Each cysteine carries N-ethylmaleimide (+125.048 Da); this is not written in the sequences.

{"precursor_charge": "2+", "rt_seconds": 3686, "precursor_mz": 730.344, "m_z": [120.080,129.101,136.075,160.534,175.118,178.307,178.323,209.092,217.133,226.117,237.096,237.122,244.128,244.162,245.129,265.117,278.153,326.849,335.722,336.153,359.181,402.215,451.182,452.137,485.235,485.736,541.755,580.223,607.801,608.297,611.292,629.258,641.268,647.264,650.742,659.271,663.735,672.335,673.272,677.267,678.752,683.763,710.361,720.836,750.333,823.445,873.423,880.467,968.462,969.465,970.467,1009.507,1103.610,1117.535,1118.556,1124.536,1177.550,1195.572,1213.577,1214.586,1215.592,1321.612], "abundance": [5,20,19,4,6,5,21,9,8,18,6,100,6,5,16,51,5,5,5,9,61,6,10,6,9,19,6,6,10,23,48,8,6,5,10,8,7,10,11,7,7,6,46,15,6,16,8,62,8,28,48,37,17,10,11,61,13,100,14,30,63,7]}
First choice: TYADEGLVSFW(ox)R
Posterior probability: 70%
Alternatives: none
Measured neutral mass: 1458.673 Da
Annotated peaks:
120.080	imm(F)
136.075	imm(Y)
175.118	y1
237.122	a2
265.117	b2
336.153	b3
359.181	y2-H2O
451.182	b4
580.223	b5
611.292	y4
710.361	y5
750.333	b7
823.445	y6
880.467	y7
1009.507	y8
1124.536	y9
1195.572	y10

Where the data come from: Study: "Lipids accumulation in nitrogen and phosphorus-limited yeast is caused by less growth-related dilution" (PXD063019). The study covers Yarrowia lipolytica and Rhodotorula toruloides. Sample details: strain: IFO0880; material: cells; method: label-free data-dependent acquisition, Orbitrap Fusion Lumos. Digest: trypsin. The peptide ions were fragmented by HCD.